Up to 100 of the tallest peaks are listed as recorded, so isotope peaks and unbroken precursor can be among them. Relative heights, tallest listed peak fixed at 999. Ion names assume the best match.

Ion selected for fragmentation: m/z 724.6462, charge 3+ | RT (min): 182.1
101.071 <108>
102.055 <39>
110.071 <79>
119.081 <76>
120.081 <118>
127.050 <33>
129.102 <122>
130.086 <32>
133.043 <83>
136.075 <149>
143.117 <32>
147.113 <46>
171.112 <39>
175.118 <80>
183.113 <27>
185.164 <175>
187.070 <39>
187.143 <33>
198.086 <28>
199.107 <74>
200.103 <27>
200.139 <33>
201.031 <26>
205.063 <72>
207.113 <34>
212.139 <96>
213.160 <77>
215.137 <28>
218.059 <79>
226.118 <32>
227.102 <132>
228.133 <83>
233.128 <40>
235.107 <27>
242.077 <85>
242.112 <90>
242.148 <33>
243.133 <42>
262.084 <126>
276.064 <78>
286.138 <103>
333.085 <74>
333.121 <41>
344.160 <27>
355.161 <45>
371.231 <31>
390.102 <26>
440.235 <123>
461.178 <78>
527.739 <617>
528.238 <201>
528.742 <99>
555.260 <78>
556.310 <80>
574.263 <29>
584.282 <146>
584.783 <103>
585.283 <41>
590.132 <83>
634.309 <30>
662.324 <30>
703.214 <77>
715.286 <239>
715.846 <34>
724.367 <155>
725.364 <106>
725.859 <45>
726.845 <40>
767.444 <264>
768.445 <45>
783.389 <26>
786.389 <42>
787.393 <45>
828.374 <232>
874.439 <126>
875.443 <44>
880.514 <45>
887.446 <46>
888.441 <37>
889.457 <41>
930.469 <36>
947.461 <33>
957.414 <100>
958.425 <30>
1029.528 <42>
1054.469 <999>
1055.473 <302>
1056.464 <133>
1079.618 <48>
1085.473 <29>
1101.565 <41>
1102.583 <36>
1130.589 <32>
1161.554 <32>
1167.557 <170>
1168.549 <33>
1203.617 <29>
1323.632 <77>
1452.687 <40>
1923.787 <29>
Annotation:
y1: 175.118
y4: 440.235
y5: 555.260
y6: 715.286
y7: 828.374
y8: 957.414
y9: 1054.469
y9(2+): 527.739
y10: 1167.557
y10(2+): 584.282
y12: 1323.632
y12(2+): 662.324
y13: 1452.687
y13(2+): 726.845
y14(2+): 783.389
b2: 218.059
b3: 333.085
b5-NH3: 590.132
b6-NH3: 703.214
internal VL-CO: 185.164
internal EG: 187.070
internal PE-CO: 199.107
internal NL-CO: 200.139
internal VL: 213.160
internal LE-CO: 215.137
internal PE: 227.102
internal NL: 228.133
internal LE: 243.133
internal C[Carbamidomethyl]D: 276.064
internal EGV: 286.138
immonium E: 102.055
immonium H: 110.071
immonium C(cam): 133.043
y9(2+) iso1: 528.238
y9(2+) iso2: 528.742
y10(2+) iso1: 584.783
y10(2+) iso2: 585.283
y8 iso1: 958.425
y9 iso1: 1055.473
Interpretation: GC[Carbamidomethyl]DC[Carbamidomethyl]NLEGVLPEIC[Carbamidomethyl]DAHGR 0.99
Modifications: carbamidomethylation on C2, carbamidomethylation on C4 and carbamidomethylation on C14
Formula: C86H138N28O32S3
Theoretical neutral mass: 2170.9194 Da
From protein: Laminin subunit alpha-3 (LAMA3, Q16787)
Protein positions: 490-508
Precursor neutral mass: 2170.917 Da
Order taken from the database: G1-C2, C4-N5, G8-V9, A16-G18

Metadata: The sample was taken from Homo sapiens. Sample conditions: fraction: 01. Peptides were generated by digestion with trypsin. Spectra were acquired by HCD fragmentation.